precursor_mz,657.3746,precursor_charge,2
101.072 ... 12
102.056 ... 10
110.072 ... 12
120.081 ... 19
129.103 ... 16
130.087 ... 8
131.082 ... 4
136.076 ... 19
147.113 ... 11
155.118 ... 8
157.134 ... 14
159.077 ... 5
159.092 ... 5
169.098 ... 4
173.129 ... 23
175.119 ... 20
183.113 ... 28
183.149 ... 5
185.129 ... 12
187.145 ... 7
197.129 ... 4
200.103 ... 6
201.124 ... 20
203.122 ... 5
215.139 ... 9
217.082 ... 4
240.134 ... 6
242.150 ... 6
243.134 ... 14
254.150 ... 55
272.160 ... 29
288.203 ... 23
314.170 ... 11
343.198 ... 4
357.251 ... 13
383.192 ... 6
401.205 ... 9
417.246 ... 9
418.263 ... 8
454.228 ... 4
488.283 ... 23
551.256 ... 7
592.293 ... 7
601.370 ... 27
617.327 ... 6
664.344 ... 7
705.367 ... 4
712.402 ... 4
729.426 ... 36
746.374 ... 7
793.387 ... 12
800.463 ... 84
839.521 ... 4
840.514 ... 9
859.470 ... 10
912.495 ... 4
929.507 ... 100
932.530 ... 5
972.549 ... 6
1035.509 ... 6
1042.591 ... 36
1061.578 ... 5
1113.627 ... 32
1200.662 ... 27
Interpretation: ISALEAQLAEIR
P(correct): 99%
Next best: none close
Modifications: none; Monoisotopic mass: 1312.7351 Da; Protein: Protein FAM184A/B N-terminal domain-containing protein (Tb09.211.1230, Q38E32)
Annotation: 929.507 = y8, 800.463 = y7, 254.150 = b3-H2O, 1042.591 = y9, 729.426 = y6, 1113.627 = y10, 272.160 = b3, 183.113 = b2-H2O, 1200.662 = y11, 601.370 = y5, 288.203 = y2, 488.283 = y4, 173.129 = a2, 201.124 = b2, 175.119 = y1, 243.134 = int LE, 157.134 = int AL-CO, 101.072 = Q immonium, 185.129 = int AL, 314.170 = int ALE, 102.056 = E immonium, 401.205 = int SALE, 215.139 = int LE-CO, 417.246 = y3, 200.103 = int AQ, 242.150 = int QL, 159.077 = int SA, 712.402 = y6-NH3, 131.082 = int SA-CO

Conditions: Sample from Trypanosoma brucei. Sample details: material: cells; time: bloodstream form. Proteins were cut into peptides with trypsin. Spectra were acquired on Q Exactive. The software merged each recognised isotope cluster into one peak at charge 1.